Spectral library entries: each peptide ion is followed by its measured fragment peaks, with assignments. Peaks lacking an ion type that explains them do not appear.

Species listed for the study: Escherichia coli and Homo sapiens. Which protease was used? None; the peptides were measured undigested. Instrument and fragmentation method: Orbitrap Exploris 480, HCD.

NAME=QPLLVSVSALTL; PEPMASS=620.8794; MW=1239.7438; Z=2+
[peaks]
132.102,30.5 = y1
215.139,47.8 = y2-18
233.149,100.0 = y2
328.224,15.0 = y3-18
435.261,42.9 = b4-17
534.331,41.8 = b5-17
551.357,15.1 = b5
603.366,18.6 = y6
719.443,22.7 = b7-18
806.479,47.0 = b8-18
824.489,18.3 = b8
877.511,69.4 = b9-18
895.532,22.5 = b9
990.599,16.2 = b10-18
Match probability: 99%

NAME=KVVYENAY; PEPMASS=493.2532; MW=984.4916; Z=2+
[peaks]
136.076,93.4 = Y immonium
182.081,100.0 = y1
253.119,14.3 = y2
327.239,22.0 = b3
407.155,9.2 = YEN internal
490.303,13.4 = b4
619.346,21.4 = b5
716.365,20.3 = b6-17
733.387,28.0 = b6
787.400,8.1 = b7-17
804.427,16.5 = b7
Match probability: 99%